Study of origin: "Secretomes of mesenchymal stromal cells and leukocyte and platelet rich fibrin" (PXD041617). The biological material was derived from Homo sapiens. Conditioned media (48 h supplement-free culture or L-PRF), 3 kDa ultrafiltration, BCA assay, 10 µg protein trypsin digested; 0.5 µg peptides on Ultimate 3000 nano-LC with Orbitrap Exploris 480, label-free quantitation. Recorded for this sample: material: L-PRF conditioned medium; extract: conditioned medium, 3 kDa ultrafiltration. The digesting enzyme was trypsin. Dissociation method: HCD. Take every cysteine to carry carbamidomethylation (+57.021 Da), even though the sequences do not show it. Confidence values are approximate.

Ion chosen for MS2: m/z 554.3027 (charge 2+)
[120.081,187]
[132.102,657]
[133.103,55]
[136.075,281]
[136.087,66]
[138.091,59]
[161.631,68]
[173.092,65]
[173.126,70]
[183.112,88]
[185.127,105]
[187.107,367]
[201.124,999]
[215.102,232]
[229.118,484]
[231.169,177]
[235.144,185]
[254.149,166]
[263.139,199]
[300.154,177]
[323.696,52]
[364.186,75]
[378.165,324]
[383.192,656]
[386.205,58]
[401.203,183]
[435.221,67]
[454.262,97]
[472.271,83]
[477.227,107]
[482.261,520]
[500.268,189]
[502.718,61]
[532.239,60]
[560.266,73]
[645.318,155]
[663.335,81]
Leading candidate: DLATVYVDVL 0.99
Modified residues: none; Formula: C51H82N10O17; Precursor error: +4.4 ppm; Share of listed intensity explained: 82%; Observed mass: 1106.591 Da; Termini: one end was not made by the enzyme; Residues the ladder does not order: D1-L2, V7-D8
Labelled peaks:
m/z 132.102: y1
m/z 136.075: imm Y
m/z 173.092: internal AT
m/z 185.127: internal LA
m/z 187.107: internal VD-CO
m/z 201.124: a2
m/z 215.102: internal VD
m/z 229.118: b2
m/z 231.169: y2
m/z 235.144: internal VY-CO
m/z 263.139: internal VY
m/z 300.154: b3
m/z 364.186: internal TVY
m/z 378.165: internal YVD
m/z 383.192: b4-H2O
m/z 401.203: b4
m/z 435.221: internal ATVY
m/z 482.261: b5-H2O
m/z 500.268: b5
m/z 645.318: b6-H2O
m/z 663.335: b6